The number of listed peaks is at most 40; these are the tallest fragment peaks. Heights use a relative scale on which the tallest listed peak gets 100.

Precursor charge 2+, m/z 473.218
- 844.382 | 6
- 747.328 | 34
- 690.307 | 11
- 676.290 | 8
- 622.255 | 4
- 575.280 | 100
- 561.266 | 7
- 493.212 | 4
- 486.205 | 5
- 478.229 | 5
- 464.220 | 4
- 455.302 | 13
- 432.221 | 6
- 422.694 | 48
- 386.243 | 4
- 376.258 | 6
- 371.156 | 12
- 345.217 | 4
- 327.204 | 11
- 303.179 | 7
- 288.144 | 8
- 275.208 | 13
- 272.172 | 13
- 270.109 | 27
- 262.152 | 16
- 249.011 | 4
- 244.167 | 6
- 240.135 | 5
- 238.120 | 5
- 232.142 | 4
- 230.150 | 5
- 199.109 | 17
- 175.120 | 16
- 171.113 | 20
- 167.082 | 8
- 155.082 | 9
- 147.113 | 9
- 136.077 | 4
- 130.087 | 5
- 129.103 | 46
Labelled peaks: 575.280 y5, 422.694 y8++, 747.328 y7, 270.109 internal-PGD, 171.113 a2, 199.109 b2, 175.120 y1, 262.152 y2, 371.156 b4, 690.307 y6, 155.082 internal-PG, 288.144 y5++, 844.382 y8, 478.229 y4, 238.120 b3-H2O
Proposed peptide: TPGDPSESR, 0.99
Formula: C37H60N12O17
Calculated mass: 944.4199 Da
Protein's organism: Homo sapiens
Order taken from the database: S6-E7

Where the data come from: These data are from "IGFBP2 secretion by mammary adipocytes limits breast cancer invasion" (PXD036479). Sample origin: Homo sapiens. Recorded for this sample: material: conditioned medium; extract: GFP-trap immunoprecipitation after DTBP cross-linking. Digestion enzyme: trypsin. Peptides were fragmented with HCD and the spectra were recorded on Q Exactive HF.